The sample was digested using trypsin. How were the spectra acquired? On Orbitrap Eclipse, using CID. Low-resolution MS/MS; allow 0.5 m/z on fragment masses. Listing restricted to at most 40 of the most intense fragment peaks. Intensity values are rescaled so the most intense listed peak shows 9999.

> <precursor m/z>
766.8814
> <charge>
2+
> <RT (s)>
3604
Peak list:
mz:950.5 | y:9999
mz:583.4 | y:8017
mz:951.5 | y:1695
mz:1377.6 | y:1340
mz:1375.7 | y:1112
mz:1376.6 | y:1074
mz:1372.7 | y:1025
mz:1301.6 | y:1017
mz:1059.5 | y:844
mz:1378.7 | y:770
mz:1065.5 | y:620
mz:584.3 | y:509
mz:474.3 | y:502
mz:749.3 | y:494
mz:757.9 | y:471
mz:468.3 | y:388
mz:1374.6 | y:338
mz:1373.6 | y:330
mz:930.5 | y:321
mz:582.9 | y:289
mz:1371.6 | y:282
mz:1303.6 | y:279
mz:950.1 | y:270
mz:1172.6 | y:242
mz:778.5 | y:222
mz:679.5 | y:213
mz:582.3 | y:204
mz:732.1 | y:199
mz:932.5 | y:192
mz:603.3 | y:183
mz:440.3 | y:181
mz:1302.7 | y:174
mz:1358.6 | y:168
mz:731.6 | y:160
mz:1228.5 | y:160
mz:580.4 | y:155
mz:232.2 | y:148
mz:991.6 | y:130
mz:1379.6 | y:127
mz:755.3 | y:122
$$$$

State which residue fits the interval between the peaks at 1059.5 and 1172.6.
Delta = 113.1; match: leucine or isoleucine (L/I) (residue mass 113.1).

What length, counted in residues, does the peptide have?
The peptide is 10 residues long.

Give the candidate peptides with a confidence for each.
1) [TMTpro]-YDPSYELEGR (very strong)

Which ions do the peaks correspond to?
  232.2 y2
  440.3 a1
  468.3 b1
  474.3 y4
  583.4 b2
  584.3 b2 13C
  757.9 prec-H2O²⁺
  930.5 b5
  932.5 y8-H2O
  950.5 y8
  951.5 y8 13C
  1059.5 b6
  1065.5 y9
  1172.6 b7
  1301.6 b8
  1302.7 b8 13C
  1358.6 b9

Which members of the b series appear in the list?
b1, b2, b5, b6, b7, b8 and b9.